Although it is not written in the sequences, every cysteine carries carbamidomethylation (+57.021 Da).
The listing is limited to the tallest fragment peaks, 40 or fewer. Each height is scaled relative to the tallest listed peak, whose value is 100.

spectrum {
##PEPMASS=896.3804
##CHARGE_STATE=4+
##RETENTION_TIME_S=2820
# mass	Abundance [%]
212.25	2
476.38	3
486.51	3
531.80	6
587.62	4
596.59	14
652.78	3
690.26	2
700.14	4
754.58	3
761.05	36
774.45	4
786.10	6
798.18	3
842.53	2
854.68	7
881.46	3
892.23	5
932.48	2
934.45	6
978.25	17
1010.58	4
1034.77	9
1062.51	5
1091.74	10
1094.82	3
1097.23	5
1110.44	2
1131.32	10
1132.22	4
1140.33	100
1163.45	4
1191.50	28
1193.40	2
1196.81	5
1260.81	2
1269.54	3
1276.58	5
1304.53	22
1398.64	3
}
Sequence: CVDRNECQEIPNICSHGDCIDREGGYICR
Estimated confidence: fairly high
Modifications: only the fixed ones
Formula: C141H224N48O52S5
Theoretical neutral mass: 3581.4963 Da
Mass error: -1.1 ppm
Bonds covered: 12 of 28
Source protein: Fibrillin-1 isoform X1 (FBN1, A0ABM5EYF8)
Labelled peaks: b8^2 531.80, b9^2 596.59, y11^2 700.14, b6 774.45, y13^2 786.10, y14^2 854.68, b7 934.45, y16^2 978.25, y8 1010.58, y17^2 1034.77, b8 1062.51, y18^2 1091.74, y19^2 1140.33, b9 1191.50, y20^2 1196.81, b10 1304.53, y11 1398.64

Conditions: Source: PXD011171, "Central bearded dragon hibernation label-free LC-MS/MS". The sample comes from Pogona vitticeps. Enzymatic digestion was performed using trypsin. Spectra were acquired on Orbitrap Fusion Lumos. MS2 resolution: low (0.5 m/z tolerance).